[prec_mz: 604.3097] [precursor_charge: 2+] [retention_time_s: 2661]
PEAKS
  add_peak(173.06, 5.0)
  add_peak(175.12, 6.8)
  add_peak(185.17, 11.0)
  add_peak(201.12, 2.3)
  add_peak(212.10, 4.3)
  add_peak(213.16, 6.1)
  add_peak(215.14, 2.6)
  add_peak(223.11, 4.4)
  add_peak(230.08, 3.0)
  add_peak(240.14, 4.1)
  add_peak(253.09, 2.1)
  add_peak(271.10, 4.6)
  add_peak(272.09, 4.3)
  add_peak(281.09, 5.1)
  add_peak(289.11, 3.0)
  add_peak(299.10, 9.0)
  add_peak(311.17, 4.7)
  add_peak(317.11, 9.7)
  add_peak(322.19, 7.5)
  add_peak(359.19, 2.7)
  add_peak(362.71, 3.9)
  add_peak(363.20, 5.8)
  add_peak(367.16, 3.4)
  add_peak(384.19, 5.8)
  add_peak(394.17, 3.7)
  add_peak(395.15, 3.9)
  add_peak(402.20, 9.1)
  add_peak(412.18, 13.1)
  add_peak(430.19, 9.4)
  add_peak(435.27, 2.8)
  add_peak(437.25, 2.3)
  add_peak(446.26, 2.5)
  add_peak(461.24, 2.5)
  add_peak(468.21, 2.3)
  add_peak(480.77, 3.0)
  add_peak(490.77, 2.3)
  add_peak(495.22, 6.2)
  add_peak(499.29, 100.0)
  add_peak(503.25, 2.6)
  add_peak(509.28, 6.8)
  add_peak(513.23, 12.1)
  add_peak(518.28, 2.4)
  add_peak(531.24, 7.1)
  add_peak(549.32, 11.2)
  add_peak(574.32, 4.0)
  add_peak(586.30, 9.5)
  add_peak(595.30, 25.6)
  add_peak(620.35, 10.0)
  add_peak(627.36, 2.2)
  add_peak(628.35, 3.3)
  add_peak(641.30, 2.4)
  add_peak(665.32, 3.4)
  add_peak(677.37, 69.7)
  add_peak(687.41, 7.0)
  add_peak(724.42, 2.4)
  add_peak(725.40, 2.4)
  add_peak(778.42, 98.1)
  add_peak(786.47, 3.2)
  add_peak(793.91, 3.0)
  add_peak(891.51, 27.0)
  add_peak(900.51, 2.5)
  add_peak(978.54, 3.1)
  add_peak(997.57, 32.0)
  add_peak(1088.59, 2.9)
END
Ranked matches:
- GDGSLTGANLFR, probability 50%
- GDGSLTGANIFR, probability 50%
Ions assigned, taking the likeliest candidate:
  175.12 y1 +R
  322.19 y2 +F
  435.27 y3 +L
  549.32 y4 +N
  620.35 y5 +A
  677.37 y6 +G
  778.42 y7 +T
  891.51 y8 +L
  446.26 y8++
  978.54 y9 +S
  518.28 y10++ +G
  173.06 b2 +GD
  230.08 b3 +G
  317.11 b4 +S
  430.19 b5 +L
  531.24 b6 +T
  437.25 y8-H2O++
  480.77 y9-H2O++
  509.28 y10-H2O++
  299.10 b4-H2O
  412.18 b5-H2O
  513.23 b6-H2O
  641.30 b8-H2O
  289.11 a4
  402.20 a5
  503.25 a6
  595.30 parent-H2O++
  201.12 internal SL
  215.14 internal LT
  359.19 internal GSLT

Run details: Sample: Homo sapiens. The spectra were recorded with HCD fragmentation.